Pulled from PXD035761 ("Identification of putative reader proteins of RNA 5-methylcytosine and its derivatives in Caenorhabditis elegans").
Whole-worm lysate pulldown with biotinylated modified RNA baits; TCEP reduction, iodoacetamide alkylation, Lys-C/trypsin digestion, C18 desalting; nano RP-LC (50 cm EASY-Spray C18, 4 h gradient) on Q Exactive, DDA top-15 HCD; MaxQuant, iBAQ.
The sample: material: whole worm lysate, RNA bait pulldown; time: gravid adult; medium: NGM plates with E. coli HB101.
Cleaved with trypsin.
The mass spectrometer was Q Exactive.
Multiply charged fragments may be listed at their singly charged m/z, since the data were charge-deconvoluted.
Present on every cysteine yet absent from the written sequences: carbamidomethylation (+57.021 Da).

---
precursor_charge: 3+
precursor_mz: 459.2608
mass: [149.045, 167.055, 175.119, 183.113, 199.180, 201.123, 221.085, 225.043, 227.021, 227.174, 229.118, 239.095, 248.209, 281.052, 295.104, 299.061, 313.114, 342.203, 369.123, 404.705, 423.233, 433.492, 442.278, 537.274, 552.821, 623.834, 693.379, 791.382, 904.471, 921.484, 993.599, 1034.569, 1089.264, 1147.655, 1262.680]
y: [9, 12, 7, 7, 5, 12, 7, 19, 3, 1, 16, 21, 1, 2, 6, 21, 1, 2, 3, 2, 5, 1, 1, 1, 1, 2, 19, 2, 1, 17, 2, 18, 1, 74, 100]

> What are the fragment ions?
175.119 y1, 423.233 y3, 537.274 y4, 693.379 y5, 404.705 y6²⁺, 921.484 y7, 1034.569 y8, 1147.655 y9, 1262.680 y10, 229.118 b2, 342.203 b3, 791.382 y6-NH3, 904.471 y7-NH3, 201.123 a2, 199.180 internal LL-CO, 227.174 internal LL

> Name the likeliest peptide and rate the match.
IDLLLDRNTFR
Confidence: 99%
Could also be: none

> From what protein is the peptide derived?
Propionyl-CoA carboxylase beta chain, mitochondrial (pccb-1, Q20676), residues 68 to 78.

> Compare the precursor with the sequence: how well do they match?
We calculate m/z 459.2613, so the error is -1.0 ppm.